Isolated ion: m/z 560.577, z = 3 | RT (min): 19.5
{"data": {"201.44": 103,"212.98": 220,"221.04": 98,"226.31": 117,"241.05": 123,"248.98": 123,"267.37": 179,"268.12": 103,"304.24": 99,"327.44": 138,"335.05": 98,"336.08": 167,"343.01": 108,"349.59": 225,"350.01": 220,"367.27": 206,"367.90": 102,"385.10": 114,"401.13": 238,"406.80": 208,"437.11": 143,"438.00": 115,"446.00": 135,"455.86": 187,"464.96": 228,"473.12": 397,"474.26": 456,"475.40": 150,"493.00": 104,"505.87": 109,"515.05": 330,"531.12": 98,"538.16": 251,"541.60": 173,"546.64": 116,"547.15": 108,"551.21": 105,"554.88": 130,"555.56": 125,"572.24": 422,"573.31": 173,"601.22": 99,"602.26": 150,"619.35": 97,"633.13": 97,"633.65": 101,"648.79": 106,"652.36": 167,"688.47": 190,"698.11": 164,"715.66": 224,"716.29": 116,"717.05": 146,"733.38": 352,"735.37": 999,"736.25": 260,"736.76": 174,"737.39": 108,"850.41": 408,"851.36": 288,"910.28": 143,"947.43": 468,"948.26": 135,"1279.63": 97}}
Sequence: EHSHQNPDYGNPER
Est. probability: 99%
Modified residues: none
Formula: C69H98N24O26
Calculated monoisotopic mass: 1678.7084 Da
Share of listed intensity explained: 52%
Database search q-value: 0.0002
Observed mass: 1678.709 Da
Residues the ladder does not order: E1-Q5, E13-R14
Explained peaks: 304.24 y2+; 336.08 b3-H2O+; 367.27 b6++; 401.13 y3+; 406.80 b7-H2O++; 473.12 b8++; 474.26 y8++; 515.05 y4+; 531.12 y9++; 572.24 y5+; 573.31 y5+ iso1; 601.22 b5-H2O+; 602.26 b5-NH3+; 619.35 b5+; 716.29 b6-NH3+; 733.38 b6+; 735.37 y6+; 736.25 y6+ iso1; 850.41 y7+; 851.36 y7+ iso1; 947.43 y8+; 948.26 y8+ iso1; 1279.63 b11+

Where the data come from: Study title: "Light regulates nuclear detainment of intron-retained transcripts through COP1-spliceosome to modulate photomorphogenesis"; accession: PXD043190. Taxon: Arabidopsis thaliana. Recorded for this sample: genotype: DCS6 overexpression (YFP tag); treatment: immunoprecipitation bait DCS6 (YFP tag). Protease: trypsin. These are HCD spectra acquired on Orbitrap Fusion. Fragment tolerance: 0.5 m/z.